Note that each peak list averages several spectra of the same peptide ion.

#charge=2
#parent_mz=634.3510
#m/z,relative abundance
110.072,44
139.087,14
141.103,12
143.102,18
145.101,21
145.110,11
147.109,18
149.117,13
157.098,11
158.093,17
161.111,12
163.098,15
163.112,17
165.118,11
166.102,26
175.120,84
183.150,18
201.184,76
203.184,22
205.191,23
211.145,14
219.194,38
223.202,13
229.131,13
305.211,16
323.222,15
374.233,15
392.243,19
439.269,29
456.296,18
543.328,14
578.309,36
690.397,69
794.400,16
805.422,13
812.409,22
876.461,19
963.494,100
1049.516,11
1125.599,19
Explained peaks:
| m/z | ion |
|---|---|
| 158.093 | y1-NH3 |
| 175.120 | y1 |
| 229.131 | y2-NH3 |
| 305.211 | intact tag |
| 392.243 | b1 |
| 439.269 | y4-NH3 |
| 456.296 | y4 |
| 543.328 | y5 |
| 578.309 | b3 |
| 690.397 | y6 |
| 794.400 | b5-H2O |
| 805.422 | y7 |
| 812.409 | b5 |
| 876.461 | y8 |
Best match: (itraq8)-SADFSPLAR
ID confidence: very high
Also possible: none
Chemical formula: C49[13C]7H90N15[15N]O17; Calculated monoisotopic mass: 1266.6875 Da; Explained intensity: 39%; Bond coverage: 6 of 8

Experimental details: The material is from Escherichia coli. The experiment used HCD for fragmentation.